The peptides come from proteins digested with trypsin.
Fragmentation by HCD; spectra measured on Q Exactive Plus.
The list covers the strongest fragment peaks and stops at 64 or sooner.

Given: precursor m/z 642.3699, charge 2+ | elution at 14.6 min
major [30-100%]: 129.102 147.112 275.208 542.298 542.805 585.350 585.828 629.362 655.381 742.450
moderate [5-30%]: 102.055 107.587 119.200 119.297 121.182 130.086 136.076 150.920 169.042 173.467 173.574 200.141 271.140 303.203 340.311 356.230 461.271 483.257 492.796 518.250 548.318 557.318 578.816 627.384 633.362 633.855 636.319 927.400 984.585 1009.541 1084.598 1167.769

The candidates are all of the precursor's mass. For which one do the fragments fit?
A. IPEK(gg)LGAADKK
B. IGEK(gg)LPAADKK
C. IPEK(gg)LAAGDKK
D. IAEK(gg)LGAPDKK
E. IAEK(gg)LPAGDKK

Answer: B
b and y ion matches: 5 for A, 12 for B, 4 for C, 4 for D and 4 for E.

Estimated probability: 99%
Annotated peaks:
y(1)	147.112
y(2)	275.208
y(4)	461.271
y(6)	629.362
y(7)	742.450
y(8)	984.585
y(8)^2	492.796
y(9)^2	557.318
y(10)^2	585.828
b(4)	542.298
b(5)	655.381
b(9)	1009.541
y(1)-H2O	129.102
y(1)-NH3	130.086
y(9)-H2O^2	548.318
a(5)	627.384
precursor-H2O^2	633.362
precursor-NH3^2	633.855
int(K(gg)L)	356.230
int(PAADK)	483.257
Imm-E	102.055